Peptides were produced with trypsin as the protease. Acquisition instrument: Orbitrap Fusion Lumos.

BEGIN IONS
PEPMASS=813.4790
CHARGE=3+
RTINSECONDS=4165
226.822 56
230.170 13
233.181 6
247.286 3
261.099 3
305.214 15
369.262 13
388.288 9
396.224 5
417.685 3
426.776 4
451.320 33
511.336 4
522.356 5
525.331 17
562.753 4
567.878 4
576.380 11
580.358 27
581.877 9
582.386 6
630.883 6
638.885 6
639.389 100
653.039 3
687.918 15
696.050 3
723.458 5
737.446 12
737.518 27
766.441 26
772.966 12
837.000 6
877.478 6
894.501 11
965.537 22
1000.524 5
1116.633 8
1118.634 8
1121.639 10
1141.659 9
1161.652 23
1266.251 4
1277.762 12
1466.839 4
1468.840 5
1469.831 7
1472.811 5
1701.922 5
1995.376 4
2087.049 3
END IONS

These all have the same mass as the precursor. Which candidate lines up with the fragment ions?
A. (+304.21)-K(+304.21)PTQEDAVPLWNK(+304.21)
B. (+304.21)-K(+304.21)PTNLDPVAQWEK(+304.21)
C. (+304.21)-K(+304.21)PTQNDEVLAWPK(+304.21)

Answer: B ((+304.21)-K(+304.21)PTNLDPVAQWEK(+304.21)). Matched b and y ions by option: 4 for A, 17 for B and 4 for C.

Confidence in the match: 99%
Labelled peaks: 305.214 [cleaved tag] | 369.262 [b1 2+] | 396.224 [PVAQ internal] | 451.320 [y1] | 525.331 [b4 2+] | 580.358 [y2] | 581.877 [b5 2+] | 630.883 [b6-NH3 2+] | 639.389 [b6 2+] | 687.918 [b7 2+] | 737.446 [b8 2+] | 737.518 [b1] | 766.441 [y3] | 772.966 [b9 2+] | 837.000 [b10 2+] | 877.478 [y4-NH3] | 894.501 [y4] | 965.537 [y5] | 1161.652 [y7] | 1277.762 [b6] | 1701.922 [y12]